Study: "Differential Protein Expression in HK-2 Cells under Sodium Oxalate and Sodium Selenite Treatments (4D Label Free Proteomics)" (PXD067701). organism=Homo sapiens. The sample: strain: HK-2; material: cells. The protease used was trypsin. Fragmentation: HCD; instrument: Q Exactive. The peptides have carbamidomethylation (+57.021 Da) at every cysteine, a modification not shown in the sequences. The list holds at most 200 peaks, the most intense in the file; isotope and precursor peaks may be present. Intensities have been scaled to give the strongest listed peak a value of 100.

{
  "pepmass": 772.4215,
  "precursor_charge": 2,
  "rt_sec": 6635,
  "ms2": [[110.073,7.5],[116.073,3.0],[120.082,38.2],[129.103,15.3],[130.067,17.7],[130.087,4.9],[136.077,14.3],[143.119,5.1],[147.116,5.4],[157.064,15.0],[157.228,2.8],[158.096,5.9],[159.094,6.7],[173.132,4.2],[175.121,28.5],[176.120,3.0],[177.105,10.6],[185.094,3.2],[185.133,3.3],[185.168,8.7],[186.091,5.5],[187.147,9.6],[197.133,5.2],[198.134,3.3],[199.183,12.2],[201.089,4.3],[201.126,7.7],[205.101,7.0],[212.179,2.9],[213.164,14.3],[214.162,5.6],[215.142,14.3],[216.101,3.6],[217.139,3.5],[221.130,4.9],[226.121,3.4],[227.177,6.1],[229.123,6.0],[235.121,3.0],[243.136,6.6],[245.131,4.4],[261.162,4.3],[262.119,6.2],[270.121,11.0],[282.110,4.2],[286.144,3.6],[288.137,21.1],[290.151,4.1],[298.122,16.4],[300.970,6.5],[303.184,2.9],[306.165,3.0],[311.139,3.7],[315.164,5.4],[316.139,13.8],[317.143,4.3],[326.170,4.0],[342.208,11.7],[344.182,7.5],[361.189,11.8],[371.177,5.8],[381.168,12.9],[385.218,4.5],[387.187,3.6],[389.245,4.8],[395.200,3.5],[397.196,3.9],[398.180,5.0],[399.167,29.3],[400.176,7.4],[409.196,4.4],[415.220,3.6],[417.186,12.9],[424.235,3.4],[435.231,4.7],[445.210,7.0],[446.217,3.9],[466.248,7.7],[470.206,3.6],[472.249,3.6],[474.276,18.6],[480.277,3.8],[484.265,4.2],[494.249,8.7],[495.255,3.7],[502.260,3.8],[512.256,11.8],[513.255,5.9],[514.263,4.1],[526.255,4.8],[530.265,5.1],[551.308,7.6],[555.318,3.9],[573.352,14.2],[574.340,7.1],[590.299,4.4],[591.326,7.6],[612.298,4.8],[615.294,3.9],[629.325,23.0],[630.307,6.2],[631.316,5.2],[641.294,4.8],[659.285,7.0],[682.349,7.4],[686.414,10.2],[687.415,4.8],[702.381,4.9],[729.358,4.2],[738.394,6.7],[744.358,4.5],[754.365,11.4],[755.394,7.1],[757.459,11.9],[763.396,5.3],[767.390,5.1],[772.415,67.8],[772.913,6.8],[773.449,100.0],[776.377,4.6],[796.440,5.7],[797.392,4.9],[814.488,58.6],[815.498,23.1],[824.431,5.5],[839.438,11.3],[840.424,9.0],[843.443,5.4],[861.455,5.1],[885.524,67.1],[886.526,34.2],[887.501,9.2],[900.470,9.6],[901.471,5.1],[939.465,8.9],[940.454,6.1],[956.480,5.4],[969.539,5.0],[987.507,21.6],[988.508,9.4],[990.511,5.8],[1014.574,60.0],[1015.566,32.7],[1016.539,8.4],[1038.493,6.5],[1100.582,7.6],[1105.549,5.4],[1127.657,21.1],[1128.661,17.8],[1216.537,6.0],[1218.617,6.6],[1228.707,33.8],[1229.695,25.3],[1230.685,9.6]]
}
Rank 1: EWTLEAGALVLADR
Probability correct: 0.99
Modifications: none
Intensity explained: 40%
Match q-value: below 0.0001
Protein match: DNA replication licensing factor MCM2 (MCM2, P49736)
Neutral mass: 1542.828 Da
Order taken from the database: E1-W2
Assignments: 772.415 precursor++; 885.524 y9; 1014.574 y10; 814.488 y8; 886.526 y9 iso1; 1228.707 y12; 399.167 b3-H2O; 175.121 y1; 815.498 y8 iso1; 288.137 a2; 1127.657 y11; 474.276 y4; 1128.661 y11 iso1; 298.122 b2-H2O; 573.352 y5; 316.139 b2; 417.186 b3; 757.459 y7; 361.189 y3; 512.256 b4-H2O; 686.414 y6; 772.913 precursor++ iso1; 159.094 imm. W; 158.096 y1-NH3; 513.255 b4-H2O iso1; 763.396 precursor-H2O++; 530.265 b4; 641.294 b5-H2O; 687.415 y6 iso1; 317.143 b2 iso1; 290.151 y2; 514.263 b4-H2O iso2; 555.318 y11-H2O++; 415.220 int(TLEA)